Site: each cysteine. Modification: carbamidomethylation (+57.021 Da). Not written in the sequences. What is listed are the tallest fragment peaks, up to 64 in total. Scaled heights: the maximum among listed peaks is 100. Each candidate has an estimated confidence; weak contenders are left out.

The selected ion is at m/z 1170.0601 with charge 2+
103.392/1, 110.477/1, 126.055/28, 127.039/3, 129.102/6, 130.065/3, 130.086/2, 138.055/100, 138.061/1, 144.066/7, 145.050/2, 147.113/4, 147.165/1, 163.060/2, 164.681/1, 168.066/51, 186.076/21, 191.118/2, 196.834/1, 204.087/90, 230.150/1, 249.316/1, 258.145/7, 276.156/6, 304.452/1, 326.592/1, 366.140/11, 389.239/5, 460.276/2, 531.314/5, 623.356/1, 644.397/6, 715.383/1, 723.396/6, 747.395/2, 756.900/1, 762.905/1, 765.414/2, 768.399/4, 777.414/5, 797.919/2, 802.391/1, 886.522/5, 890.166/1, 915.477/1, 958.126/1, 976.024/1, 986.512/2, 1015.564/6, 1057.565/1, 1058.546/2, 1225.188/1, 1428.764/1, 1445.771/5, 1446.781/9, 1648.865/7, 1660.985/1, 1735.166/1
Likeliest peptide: N[Glycan:HexNAc2Hex3]STKEEILAALEK with an M+1 precursor (confidence 90%)
Monoisotopic mass: 2337.0945 Da
Matched intensity: 82%
Cleavages seen: 8 of 12
Species: Mus musculus
Neutral mass: 2338.106 Da (M+1 peak)
Peak identities: 129.102 is y1-18, 130.086 is y1-17, 138.055 is oxonium HexNAc fragment, 144.066 is oxonium HexNAc fragment, 147.113 is y1, 168.066 is oxonium HexNAc-2H2O, 186.076 is oxonium HexNAc-H2O, 204.087 is oxonium HexNAc, 230.150 is int. TK, 258.145 is y2-18, 276.156 is y2, 366.140 is oxonium HexHexNAc, 389.239 is y3, 460.276 is y4, 531.314 is y5, 644.397 is y6, 723.396 is Y0^2, 802.391 is b7, 886.522 is y8, 915.477 is b8, 986.512 is b9, 1015.564 is y9, 1445.771 is Y0, 1446.781 is Y0 13C, 1648.865 is Y1

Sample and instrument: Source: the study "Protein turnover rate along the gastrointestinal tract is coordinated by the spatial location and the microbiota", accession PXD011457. The sample comes from Mus musculus. The proteins had been digested by trypsin. Frag. method: HCD.